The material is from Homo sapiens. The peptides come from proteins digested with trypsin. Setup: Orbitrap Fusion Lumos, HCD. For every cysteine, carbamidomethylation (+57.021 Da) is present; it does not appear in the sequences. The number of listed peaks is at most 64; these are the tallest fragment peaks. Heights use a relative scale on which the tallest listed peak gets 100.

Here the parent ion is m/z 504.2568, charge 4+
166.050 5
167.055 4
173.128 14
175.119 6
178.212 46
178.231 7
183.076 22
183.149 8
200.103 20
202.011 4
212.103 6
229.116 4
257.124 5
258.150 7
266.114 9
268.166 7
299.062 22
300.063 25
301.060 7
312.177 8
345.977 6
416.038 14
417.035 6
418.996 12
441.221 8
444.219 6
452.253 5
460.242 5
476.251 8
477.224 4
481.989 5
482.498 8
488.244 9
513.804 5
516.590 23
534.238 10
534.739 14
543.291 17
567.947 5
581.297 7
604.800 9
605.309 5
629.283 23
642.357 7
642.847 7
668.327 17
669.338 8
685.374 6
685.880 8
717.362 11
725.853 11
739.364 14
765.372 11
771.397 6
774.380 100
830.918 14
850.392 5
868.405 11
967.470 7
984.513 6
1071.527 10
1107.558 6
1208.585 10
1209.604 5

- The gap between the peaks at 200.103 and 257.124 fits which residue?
  The gap is 57.021, which matches glycine (G), residue mass 57.021.

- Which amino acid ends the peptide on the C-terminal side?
  Arginine [R].

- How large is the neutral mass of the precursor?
  2012.998 Da, calculated as (m/z − 1.00728) × 4.

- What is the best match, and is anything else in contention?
  AQGPLPNQHSLK[GG]GMEHR
Reliability: 0.99

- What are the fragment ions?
  y1	175.12
b2-NH3	183.08
b2	200.10
int. PN	212.10
b3	257.12
int. GPL	268.17
y2	312.18
y3	441.22
y12^3	516.59
y9^2	604.80
y5	629.28
y11^2	725.85
y12-H2O^2	765.37
y12^2	774.38
y13^2	830.92
y7-NH3	967.47
y7	984.51
y8	1071.53
y9	1208.59